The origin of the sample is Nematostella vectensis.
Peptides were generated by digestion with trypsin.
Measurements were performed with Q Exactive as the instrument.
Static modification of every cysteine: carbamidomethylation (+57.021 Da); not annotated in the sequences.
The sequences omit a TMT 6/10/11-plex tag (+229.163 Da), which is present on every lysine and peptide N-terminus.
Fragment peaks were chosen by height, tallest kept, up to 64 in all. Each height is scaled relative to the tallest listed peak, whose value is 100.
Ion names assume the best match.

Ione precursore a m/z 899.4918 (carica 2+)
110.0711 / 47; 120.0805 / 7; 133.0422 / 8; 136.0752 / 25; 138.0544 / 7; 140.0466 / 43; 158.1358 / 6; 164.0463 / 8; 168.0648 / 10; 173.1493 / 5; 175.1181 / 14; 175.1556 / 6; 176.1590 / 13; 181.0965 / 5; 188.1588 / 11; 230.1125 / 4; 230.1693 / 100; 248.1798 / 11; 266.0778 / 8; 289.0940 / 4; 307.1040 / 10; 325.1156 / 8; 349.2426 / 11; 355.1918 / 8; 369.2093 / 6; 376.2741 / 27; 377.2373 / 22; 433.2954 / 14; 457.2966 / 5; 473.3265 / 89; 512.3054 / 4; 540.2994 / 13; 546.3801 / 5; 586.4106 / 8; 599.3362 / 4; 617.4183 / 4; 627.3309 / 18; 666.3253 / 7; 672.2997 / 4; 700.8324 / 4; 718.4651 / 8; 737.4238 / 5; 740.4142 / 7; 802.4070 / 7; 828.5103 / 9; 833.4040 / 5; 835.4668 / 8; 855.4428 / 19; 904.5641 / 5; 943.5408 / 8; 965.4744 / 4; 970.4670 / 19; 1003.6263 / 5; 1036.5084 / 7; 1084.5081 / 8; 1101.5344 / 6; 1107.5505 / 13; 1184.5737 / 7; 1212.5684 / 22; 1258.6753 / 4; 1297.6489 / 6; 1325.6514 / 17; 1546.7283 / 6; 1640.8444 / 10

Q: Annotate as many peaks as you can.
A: [(120.0805, "F immonium"), (136.0752, "Y immonium"), (230.1693, "intact tag"), (349.2426, "a1"), (376.2741, "y1"), (377.2373, "b1"), (473.3265, "y2"), (512.3054, "a2"), (540.2994, "b2"), (586.4106, "y3"), (599.3362, "a3"), (627.3309, "b3"), (740.4142, "b4"), (828.5103, "y5"), (855.4428, "b5"), (943.5408, "y6"), (970.4670, "b6"), (1084.5081, "b7"), (1184.5737, "a8"), (1212.5684, "b8"), (1258.6753, "y9"), (1297.6489, "a9"), (1325.6514, "b9")]

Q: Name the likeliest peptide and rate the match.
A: FYSIDDNQLPK, confident

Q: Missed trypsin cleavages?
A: The peptide contains none.